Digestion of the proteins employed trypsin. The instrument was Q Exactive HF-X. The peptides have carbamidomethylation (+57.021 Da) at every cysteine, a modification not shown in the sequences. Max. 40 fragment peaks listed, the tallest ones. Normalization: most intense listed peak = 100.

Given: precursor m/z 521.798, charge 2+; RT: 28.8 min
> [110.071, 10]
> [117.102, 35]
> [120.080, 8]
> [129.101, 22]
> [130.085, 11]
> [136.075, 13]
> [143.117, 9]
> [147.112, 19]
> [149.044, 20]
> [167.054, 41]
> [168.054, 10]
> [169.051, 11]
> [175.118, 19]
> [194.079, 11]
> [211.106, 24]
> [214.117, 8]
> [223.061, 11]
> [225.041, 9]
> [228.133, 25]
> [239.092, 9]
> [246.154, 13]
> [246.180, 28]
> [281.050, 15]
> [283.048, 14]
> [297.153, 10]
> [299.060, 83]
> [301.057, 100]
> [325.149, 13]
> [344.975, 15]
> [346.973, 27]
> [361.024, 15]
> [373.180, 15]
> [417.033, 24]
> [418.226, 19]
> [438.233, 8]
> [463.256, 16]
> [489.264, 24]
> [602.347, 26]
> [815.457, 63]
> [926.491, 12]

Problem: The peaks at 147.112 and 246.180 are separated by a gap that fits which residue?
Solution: The difference is 99.068, which corresponds to valine (V), residue mass 99.068.

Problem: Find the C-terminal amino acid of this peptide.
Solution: K (lysine).

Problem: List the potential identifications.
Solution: VQGGVLAGDVK
Assignment confidence: confident, 99%
Could also be: n/a

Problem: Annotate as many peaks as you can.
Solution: y1-H2O = 129.101, y1-NH3 = 130.085, y1 = 147.112, b2-NH3 = 211.106, GGV internal = 214.117, b2 = 228.133, y2 = 246.180, b4-NH3 = 325.149, y4 = 418.226, y10-H2O²⁺ = 463.256, y5 = 489.264, y6 = 602.347, y9 = 815.457, y10-NH3 = 926.491

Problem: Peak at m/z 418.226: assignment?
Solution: At m/z 418.226 the ion is y4, which denotes the last 4 residues (GDVK), charge 1+.

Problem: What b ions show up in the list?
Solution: b2.

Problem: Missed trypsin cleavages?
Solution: No missed sites.